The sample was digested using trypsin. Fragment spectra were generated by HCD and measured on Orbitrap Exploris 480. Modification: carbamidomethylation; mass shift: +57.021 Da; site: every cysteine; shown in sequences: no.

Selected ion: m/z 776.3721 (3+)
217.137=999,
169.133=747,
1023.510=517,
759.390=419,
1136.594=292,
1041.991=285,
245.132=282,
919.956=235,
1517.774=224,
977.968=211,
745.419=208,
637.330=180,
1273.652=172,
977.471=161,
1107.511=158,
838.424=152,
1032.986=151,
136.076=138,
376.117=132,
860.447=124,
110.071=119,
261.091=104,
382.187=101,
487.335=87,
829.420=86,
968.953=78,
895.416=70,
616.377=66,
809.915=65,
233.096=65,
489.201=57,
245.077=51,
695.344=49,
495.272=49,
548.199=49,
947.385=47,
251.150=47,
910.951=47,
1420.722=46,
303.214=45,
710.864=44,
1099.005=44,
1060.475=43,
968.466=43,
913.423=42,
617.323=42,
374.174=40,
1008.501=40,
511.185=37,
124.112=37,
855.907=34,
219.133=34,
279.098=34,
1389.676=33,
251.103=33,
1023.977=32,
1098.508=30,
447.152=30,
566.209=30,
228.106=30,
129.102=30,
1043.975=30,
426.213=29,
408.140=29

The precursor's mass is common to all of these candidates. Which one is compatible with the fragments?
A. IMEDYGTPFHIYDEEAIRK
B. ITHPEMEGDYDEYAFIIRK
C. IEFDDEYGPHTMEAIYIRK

A, i.e. IMEDYGTPFHIYDEEAIRK.

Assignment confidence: confident
Peaks accounted for: 110.071 [imm. H], 129.102 [y1-H2O], 136.076 [imm. Y], 217.137 [a2], 233.096 [internal ME-CO], 245.077 [internal ED], 245.132 [b2], 251.103 [internal DY-CO], 251.150 [internal HI], 261.091 [internal ME], 279.098 [internal DY], 303.214 [y2], 374.174 [b3], 376.117 [internal MED], 382.187 [internal PFH], 408.140 [internal EDY], 487.335 [y4], 489.201 [b4], 495.272 [internal PFHI], 616.377 [y5], 637.330 [y10^2+], 710.864 [y11^2+], 745.419 [y6], 759.390 [y12^2+], 809.915 [y13^2+], 829.420 [y14-H2O^2+], 838.424 [y14^2+], 860.447 [y7], 910.951 [y15-H2O^2+], 919.956 [y15^2+], 968.466 [y16-H2O^2+], 968.953 [y16-NH3^2+], 977.471 [y16^2+], 977.968 [y16^2+ M+1], 1023.510 [y8], 1032.986 [y17-H2O^2+], 1041.991 [y17^2+], 1098.508 [y18-H2O^2+], 1099.005 [y18-NH3^2+], 1107.511 [y18^2+], 1136.594 [y9], 1273.652 [y10], 1420.722 [y11], 1517.774 [y12]